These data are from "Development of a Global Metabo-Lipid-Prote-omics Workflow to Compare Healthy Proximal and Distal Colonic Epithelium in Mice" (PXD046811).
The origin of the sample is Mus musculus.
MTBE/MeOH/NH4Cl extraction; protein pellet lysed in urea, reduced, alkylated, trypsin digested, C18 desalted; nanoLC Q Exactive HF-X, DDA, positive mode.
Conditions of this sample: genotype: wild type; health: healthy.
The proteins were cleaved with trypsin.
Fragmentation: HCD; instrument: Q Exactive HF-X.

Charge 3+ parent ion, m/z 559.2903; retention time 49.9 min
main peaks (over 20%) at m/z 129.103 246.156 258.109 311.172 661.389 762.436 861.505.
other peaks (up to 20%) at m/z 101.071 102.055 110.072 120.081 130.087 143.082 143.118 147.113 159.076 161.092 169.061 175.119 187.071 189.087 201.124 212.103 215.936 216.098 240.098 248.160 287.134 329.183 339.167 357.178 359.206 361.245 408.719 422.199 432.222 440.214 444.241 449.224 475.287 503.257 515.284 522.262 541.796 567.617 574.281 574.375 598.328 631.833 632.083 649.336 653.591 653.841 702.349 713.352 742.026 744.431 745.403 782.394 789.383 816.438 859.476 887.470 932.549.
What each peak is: 175.119: y1; 246.156: y2; 432.222: y4; 503.257: y5; 702.349: y7; 789.383: y8; 598.328: b5; 745.403: b6; 816.438: b7; 408.719: b7^2+; 887.470: b8; 444.241: b8^2+; 422.199: y9-17^2+; 649.336: b13-18^2+; 859.476: a8; 101.071: immonium Q; 102.055: immonium E; 120.081: immonium F
Matches:
1. ALRQEFAASQAAADAR [99%]
Matched intensity: 21% | Bond coverage: 9 of 15 | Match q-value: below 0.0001 | Taxon: Mus musculus | Neutral mass: 1674.849 Da | Order not fixed by the main ion series: A1-E5, Q10-A11, A13-D14
Further peaks fit a co-eluting peptide: EGAVTSVNLTK (2+, m/z 559.81): 147.113: y1; 187.071: b2; 248.160: y2; 258.109: b3; 357.178: b4; 361.245: y3; 475.287: y4; 661.389: y6; 762.436: y7; 861.505: y8